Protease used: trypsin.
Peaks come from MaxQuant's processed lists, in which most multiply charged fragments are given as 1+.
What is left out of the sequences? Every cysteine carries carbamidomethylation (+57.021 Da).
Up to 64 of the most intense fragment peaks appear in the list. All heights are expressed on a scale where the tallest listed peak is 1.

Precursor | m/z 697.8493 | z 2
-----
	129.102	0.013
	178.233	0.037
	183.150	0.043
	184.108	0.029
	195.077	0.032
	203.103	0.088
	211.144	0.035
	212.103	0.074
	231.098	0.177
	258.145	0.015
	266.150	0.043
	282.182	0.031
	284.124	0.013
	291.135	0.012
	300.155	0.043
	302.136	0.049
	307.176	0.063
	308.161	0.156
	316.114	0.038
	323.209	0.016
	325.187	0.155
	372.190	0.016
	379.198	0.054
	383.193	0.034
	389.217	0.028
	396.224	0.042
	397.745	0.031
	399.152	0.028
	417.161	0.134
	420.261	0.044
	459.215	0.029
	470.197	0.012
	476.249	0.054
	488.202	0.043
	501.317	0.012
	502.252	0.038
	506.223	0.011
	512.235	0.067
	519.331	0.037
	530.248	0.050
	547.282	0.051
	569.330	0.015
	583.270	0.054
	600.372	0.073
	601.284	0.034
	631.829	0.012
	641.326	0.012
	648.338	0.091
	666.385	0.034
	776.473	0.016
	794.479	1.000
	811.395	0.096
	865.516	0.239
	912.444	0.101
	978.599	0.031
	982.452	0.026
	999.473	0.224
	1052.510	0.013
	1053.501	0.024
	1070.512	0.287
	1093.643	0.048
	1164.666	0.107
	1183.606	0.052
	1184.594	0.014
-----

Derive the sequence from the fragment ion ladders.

The neutral mass of the precursor (m/z 697.8493, 2+) is 1393.684 Da.

The y series goes from the C-terminus, and its starting value is water plus a proton (19.018):
y(n) 389.217: +370.199 = a stretch of undetermined residues
y(n) 476.249: +87.032 = S
y(n) 547.282: +71.033 = A
y(n) 648.338: +101.056 = T
y(n) 811.395: +163.057 = Y
y(n) 912.444: +101.049 = T
y(n) 999.473: +87.029 = S
y(n) 1070.512: +71.039 = A
y(n) 1183.606: +113.094 = L/I
Last y ion to whole peptide (MH+): 211.09 = maybe N + P; order not shown

b ladder as read from the N-terminus, with a proton (1.007) as the base:
b2 212.103: +211.096 = maybe N + P; order not shown
b3 325.187: +113.084 = L/I
b4 396.224: +71.037 = A

Putting the steps together: [211.096]LASTYTAS[370.199]. This is not a full sequence. Leu and Ile weigh the same, so both are written L.

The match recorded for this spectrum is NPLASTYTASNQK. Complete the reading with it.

The gap of 211.096 is NP, calculated 211.096.
The gap of 370.199 is NQK, calculated 370.196.
Its calculated mass is 1393.684 Da, and the precursor gives 1393.684.

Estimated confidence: 99%
What each peak is: 389.217 y3 +NQK, 476.249 y4 +S, 547.282 y5 +A, 648.338 y6 +T, 811.395 y7 +Y, 912.444 y8 +T, 999.473 y9 +S, 1070.512 y10 +A, 1183.606 y11 +L, 212.103 b2 +NP, 325.187 b3 +L, 396.224 b4 +A, 129.102 y1-H2O, 258.145 y2-NH3, 372.190 y3-NH3, 459.215 y4-NH3, 982.452 y9-NH3, 1052.510 y10-H2O, 631.829 y12-H2O(2+), 195.077 b2-NH3, 307.176 b3-H2O, 308.161 b3-NH3, 379.198 b4-NH3, 184.108 a2, 282.182 int. PLA